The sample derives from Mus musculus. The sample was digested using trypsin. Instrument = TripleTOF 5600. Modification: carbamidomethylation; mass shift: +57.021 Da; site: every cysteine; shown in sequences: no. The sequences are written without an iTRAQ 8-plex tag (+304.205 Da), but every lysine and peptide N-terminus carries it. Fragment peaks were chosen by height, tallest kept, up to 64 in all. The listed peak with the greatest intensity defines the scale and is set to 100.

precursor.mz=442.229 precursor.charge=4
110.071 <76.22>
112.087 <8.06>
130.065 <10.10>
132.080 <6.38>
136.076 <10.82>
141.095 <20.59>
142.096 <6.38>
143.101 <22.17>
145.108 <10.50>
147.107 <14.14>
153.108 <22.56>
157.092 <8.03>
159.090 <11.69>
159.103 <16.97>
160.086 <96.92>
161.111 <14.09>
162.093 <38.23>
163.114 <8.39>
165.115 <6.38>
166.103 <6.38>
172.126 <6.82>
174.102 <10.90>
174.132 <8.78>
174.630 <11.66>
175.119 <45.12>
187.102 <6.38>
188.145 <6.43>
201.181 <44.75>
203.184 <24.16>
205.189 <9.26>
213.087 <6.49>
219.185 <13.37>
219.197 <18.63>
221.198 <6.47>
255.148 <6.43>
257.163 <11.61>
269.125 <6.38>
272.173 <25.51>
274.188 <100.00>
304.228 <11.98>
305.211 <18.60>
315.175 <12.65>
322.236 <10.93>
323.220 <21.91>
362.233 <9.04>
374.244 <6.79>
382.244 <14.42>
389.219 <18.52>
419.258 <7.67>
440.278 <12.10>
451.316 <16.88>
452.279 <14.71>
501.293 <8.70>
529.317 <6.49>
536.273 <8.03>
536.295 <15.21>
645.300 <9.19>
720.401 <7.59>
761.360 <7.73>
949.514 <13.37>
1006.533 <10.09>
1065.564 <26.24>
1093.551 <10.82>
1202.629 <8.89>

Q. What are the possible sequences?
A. FERPDGSHFDVR
Reliability: almost certain, 99%

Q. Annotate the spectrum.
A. 110.07 imm H; 112.09 imm R-NH3; 175.12 y1; 257.16 y2-NH3; 274.19 y2; 305.21 intact tag; 389.22 y3; 452.28 b1; 536.27 y4; 720.40 b3-NH3; 949.51 b5; 1006.53 b6; 1065.56 a7; 1093.55 b7

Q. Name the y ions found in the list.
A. y1, y2, y3 and y4.

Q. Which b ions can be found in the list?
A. b1, b5, b6 and b7.

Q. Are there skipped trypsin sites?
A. No.

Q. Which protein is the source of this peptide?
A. Polymerase delta-interacting protein 2 (Poldip2, Q91VA6), residues 336 to 347.